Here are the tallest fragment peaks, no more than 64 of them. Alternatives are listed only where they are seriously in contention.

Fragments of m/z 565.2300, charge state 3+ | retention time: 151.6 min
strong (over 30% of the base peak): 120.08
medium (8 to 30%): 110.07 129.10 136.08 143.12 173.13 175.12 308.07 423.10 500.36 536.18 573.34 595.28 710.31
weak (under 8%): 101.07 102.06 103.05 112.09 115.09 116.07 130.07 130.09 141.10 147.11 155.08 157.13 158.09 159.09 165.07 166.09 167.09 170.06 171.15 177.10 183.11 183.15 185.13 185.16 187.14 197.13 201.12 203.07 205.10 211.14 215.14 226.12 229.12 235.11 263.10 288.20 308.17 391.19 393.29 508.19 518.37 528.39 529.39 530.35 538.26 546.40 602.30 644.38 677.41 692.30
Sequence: M(ox)C(cam)DLVSDFDGFSER, high, 90%
Monoisotopic mass: 1692.6760 Da; Precursor error: -4.6 ppm; Explained intensity: 48%; From protein: Adenylosuccinate synthetase isozyme 2 (ADSS2, P30520); Residues: 181-194; Organism: Homo sapiens
Matched peaks:
- 175.12: y1
- 391.19: y3
- 538.26: y4
- 595.28: y5
- 710.31: y6
- 308.07: b2
- 423.10: b3
- 536.18: b4
- 158.09: y1-NH3
- 692.30: y6-H2O
- 508.19: a4
- 177.10: internal GF-CO
- 201.12: internal DL-CO
- 203.07: internal SD
- 205.10: internal GF
- 229.12: internal DL
- 235.11: internal FS
- 263.10: internal DF
- 102.06: immonium E
- 112.09: immonium R-NH3
- 120.08: immonium F

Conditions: The analysed material came from Homo sapiens. Protease used: trypsin. The fragments were produced by HCD.